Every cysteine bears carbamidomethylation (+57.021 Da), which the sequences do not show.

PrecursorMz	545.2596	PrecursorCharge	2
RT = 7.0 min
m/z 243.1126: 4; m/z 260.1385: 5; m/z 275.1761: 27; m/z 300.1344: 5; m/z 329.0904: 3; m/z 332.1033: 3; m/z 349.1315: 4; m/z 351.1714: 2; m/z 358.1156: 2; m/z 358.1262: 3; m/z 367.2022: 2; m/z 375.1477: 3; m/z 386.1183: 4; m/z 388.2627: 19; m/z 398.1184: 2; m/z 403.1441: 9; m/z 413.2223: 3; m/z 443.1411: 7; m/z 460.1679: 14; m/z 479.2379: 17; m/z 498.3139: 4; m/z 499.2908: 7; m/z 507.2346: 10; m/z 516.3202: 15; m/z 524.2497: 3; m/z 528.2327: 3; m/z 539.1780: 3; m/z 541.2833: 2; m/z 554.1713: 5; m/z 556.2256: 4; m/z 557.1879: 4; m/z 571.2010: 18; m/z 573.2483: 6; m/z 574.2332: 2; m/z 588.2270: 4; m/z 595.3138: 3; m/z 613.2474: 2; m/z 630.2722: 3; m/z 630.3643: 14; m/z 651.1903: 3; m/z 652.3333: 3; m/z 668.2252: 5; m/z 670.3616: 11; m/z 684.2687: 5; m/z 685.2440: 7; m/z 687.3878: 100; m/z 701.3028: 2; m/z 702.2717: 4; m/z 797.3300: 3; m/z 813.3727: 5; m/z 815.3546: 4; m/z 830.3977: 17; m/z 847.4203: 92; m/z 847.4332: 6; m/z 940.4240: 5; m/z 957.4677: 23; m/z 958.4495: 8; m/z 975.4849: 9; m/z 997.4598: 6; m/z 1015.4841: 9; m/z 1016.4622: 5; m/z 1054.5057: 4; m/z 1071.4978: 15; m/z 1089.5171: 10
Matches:
1. GGQCGNQIGAK, almost certain, 99%
Mods: only the fixed ones
Chemical formula: C42H72N16O16S
Mass error: +1.2 ppm
Bonds covered: 7 of 10
Termini: one end was not made by the enzyme
Order not fixed by the main ion series: G9-K11
Fragment matches:
m/z 243.1126: 4 = b3; m/z 260.1385: 5 = unassigned; m/z 275.1761: 27 = y3; m/z 300.1344: 5 = GNQ internal; m/z 329.0904: 3 = unassigned; m/z 332.1033: 3 = unassigned; m/z 349.1315: 4 = unassigned; m/z 351.1714: 2 = unassigned; m/z 358.1156: 2 = unassigned; m/z 358.1262: 3 = unassigned; m/z 367.2022: 2 = unassigned; m/z 375.1477: 3 = a4; m/z 386.1183: 4 = b4-NH3; m/z 388.2627: 19 = y4; m/z 398.1184: 2 = unassigned; m/z 403.1441: 9 = b4; m/z 413.2223: 3 = GNQI internal; m/z 443.1411: 7 = b5-NH3; m/z 460.1679: 14 = b5; m/z 479.2379: 17 = unassigned; m/z 498.3139: 4 = unassigned; m/z 499.2908: 7 = y5-NH3; m/z 507.2346: 10 = unassigned; m/z 516.3202: 15 = y5; m/z 524.2497: 3 = unassigned; m/z 528.2327: 3 = unassigned; m/z 539.1780: 3 = unassigned; m/z 541.2833: 2 = unassigned; m/z 554.1713: 5 = unassigned; m/z 556.2256: 4 = unassigned; m/z 557.1879: 4 = b6-NH3; m/z 571.2010: 18 = unassigned; m/z 573.2483: 6 = unassigned; m/z 574.2332: 2 = unassigned; m/z 588.2270: 4 = unassigned; m/z 595.3138: 3 = unassigned; m/z 613.2474: 2 = unassigned; m/z 630.2722: 3 = unassigned; m/z 630.3643: 14 = y6; m/z 651.1903: 3 = unassigned; m/z 652.3333: 3 = unassigned; m/z 668.2252: 5 = unassigned; m/z 670.3616: 11 = y7-NH3; m/z 684.2687: 5 = b7-H2O; m/z 685.2440: 7 = b7-NH3; m/z 687.3878: 100 = y7; m/z 701.3028: 2 = unassigned; m/z 702.2717: 4 = b7; m/z 797.3300: 3 = unassigned; m/z 813.3727: 5 = unassigned; m/z 815.3546: 4 = b8; m/z 830.3977: 17 = y8-NH3; m/z 847.4203: 92 = y8; m/z 847.4332: 6 = unassigned; m/z 940.4240: 5 = unassigned; m/z 957.4677: 23 = unassigned; m/z 958.4495: 8 = y9-NH3; m/z 975.4849: 9 = y9; m/z 997.4598: 6 = unassigned; m/z 1015.4841: 9 = y10-NH3; m/z 1016.4622: 5 = unassigned; m/z 1054.5057: 4 = unassigned; m/z 1071.4978: 15 = unassigned; m/z 1089.5171: 10 = unassigned

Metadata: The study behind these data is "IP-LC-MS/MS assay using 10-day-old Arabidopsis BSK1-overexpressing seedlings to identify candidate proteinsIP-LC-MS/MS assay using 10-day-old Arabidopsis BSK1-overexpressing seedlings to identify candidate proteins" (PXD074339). The sample was prepared from Arabidopsis thaliana. Recorded for this sample: material: seedlings; time: 10 days; extract: anti-GFP immunoprecipitation. Enzymatic digestion was performed using trypsin. Data were collected with CID fragmentation on timsTOF Pro.